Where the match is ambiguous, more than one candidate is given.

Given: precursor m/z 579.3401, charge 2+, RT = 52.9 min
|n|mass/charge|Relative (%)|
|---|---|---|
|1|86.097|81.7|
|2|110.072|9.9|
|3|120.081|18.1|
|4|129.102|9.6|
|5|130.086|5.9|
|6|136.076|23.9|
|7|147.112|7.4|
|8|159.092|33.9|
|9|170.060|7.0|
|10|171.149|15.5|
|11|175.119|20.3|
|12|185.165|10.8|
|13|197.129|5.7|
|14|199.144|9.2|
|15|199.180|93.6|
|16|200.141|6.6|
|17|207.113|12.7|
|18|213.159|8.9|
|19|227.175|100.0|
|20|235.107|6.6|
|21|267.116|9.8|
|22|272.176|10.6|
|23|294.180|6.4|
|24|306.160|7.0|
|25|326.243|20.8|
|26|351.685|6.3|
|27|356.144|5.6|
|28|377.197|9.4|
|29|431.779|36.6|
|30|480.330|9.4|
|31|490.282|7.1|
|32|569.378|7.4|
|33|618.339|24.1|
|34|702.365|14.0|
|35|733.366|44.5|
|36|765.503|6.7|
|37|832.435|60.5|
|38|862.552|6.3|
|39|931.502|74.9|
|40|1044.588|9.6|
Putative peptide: ILVVDQLAMR (99%)
PTMs: none
Share of listed intensity explained: 69%
Bond coverage: 9 of 9
Taxon: Psylliodes chrysocephalus
Precursor neutral mass: 1156.666 Da
What each peak is: 86.097 = imm L/I | 171.149 = internal VV-CO | 175.119 = y1 | 185.165 = internal LV-CO | 199.144 = internal VV | 199.180 = a2 | 213.159 = internal LV | 227.175 = b2 | 306.160 = y2 | 326.243 = b3 | 377.197 = y3 | 490.282 = y4 | 618.339 = y5 | 733.366 = y6 | 832.435 = y7 | 931.502 = y8 | 1044.588 = y9

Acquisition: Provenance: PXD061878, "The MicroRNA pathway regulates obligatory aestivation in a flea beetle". Species sampled: Psylliodes chrysocephalus. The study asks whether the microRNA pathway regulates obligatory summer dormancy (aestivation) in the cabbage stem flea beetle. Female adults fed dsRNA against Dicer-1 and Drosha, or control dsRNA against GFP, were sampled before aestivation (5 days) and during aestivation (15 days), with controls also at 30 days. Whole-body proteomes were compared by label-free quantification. Sample conditions: material: whole body, adult females (pool of 4). Protease: trypsin. The spectra come from Q Exactive, and fragmentation was by HCD.